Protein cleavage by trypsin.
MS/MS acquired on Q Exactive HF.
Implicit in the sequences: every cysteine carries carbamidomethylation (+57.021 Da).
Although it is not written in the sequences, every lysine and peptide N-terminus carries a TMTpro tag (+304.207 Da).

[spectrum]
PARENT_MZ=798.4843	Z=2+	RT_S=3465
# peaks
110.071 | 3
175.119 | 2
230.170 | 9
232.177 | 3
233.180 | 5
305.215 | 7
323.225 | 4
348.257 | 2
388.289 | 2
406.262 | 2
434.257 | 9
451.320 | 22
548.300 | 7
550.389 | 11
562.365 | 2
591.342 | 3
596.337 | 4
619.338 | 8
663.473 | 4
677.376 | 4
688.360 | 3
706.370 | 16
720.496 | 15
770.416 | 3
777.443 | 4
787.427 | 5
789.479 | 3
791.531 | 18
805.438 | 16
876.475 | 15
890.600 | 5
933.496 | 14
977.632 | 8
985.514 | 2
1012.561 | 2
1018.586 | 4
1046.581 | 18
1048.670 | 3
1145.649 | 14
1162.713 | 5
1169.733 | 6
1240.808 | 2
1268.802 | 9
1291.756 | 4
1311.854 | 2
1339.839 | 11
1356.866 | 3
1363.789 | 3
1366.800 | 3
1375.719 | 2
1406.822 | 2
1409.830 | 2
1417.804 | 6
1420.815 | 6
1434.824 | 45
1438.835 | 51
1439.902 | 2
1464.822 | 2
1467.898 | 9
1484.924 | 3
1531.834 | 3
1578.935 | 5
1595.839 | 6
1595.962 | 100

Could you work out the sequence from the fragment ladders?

Precursor m/z = 798.4843, charge = 2+, neutral mass = 1594.954 Da.

From a start of water plus a proton (19.018), the y ions read from the C-terminal end:
y1 451.320: +432.302 = K(+304.21)
y2 550.389: +99.069 = V
y3 663.473: +113.084 = L/I
y4 720.496: +57.023 = G
y5 791.531: +71.035 = A
y6 890.600: +99.069 = V
y7 977.632: +87.032 = S
y8 1048.670: +71.038 = A
y9 1162.713: +114.043 = N
What remains between the final y ion and the whole peptide (MH+)? 433.25 = E with the terminal +304.21

b series, reading in from the N-terminus, initial value a proton (1.007):
b1 434.257: +433.250 = E with the terminal +304.21
b2 548.300: +114.043 = N
b3 619.338: +71.038 = A
b4 706.370: +87.032 = S
b5 805.438: +99.068 = V
b6 876.475: +71.037 = A
b7 933.496: +57.021 = G
b8 1046.581: +113.085 = L/I
b9 1145.649: +99.068 = V
Gap from the last b ion to MH+ - H2O: 432.30 = K(+304.21)

The sequence assigned to this spectrum is ENASVAGLVK, and its computed mass is 1594.954 Da. These steps cannot tell L from I.

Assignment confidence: 99%
Identified fragments:
ion	m/z
tag ion	305.215
a1	406.262
b1	434.257
y1	451.320
b2	548.300
y2	550.389
a3	591.342
b3	619.338
y3	663.473
b4-H2O	688.360
b4	706.370
y4	720.496
a5	777.443
b5-H2O	787.427
p-H2O++	789.479
y5	791.531
b5	805.438
b6	876.475
y6	890.600
b7	933.496
y7	977.632
a8	1018.586
b8	1046.581
y8	1048.670
b9	1145.649
y9	1162.713
p	1595.962